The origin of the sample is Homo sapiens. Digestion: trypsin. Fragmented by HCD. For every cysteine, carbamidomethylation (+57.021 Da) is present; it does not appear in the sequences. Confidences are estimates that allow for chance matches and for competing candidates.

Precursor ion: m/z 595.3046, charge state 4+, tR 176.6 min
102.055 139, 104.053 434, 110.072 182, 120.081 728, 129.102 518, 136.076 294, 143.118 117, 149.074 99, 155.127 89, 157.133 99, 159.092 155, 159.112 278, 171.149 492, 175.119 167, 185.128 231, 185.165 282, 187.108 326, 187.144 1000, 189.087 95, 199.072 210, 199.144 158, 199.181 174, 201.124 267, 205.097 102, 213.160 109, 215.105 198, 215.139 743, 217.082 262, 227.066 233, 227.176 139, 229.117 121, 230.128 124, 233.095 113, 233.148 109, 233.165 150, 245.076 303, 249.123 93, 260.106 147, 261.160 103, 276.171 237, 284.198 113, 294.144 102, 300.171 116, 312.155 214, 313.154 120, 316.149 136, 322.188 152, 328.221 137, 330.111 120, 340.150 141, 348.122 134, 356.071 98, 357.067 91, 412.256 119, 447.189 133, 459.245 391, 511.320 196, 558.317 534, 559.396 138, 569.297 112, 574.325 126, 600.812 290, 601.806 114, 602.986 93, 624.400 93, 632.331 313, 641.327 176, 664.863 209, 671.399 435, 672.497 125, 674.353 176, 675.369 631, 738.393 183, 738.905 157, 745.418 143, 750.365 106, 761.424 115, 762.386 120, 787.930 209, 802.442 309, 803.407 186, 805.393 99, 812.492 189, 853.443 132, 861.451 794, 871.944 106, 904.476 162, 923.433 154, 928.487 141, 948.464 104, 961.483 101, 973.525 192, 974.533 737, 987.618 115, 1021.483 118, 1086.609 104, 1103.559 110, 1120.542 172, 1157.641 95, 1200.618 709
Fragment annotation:
- a(1), 102.055
- imm M, 104.053
- imm H, 110.072
- imm F, 120.081
- y(1), 175.119
- a(2), 217.082
- b(2)-H2O, 227.066
- y(3) 2+, 230.128
- b(2), 245.076
- int VDT, 316.149
- y(2), 322.188
- int DTM-H2O, 330.111
- b(3)-H2O, 340.150
- int DTM, 348.122
- int VDTM, 447.189
- y(3), 459.245
- y(4), 558.317
- y(14) 3+, 569.297
- y(10) 2+, 600.812
- y(15) 3+, 602.986
- y(16) 3+, 641.327
- y(11) 2+, 664.863
- y(5), 671.399
- y(17) 3+, 674.353
- y(12) 2+, 738.393
- y(13) 2+, 787.930
- y(6), 802.442
- y(14) 2+, 853.443
- y(16) 2+, 961.483
- y(9), 1103.559
- y(10), 1200.618
Proposed peptide: EDIVDTMVFKPSDVMLVHFR [very strong]
Modified residues: none | Molecular formula: C107H168N26O31S2 | Calculated mass: 2377.1810 Da | Explained intensity: 35% | Protein match: Ataxin-2-like protein (ATXN2L, Q8WWM7) | Position in protein: 177-196 | Neutral mass: 2377.189 Da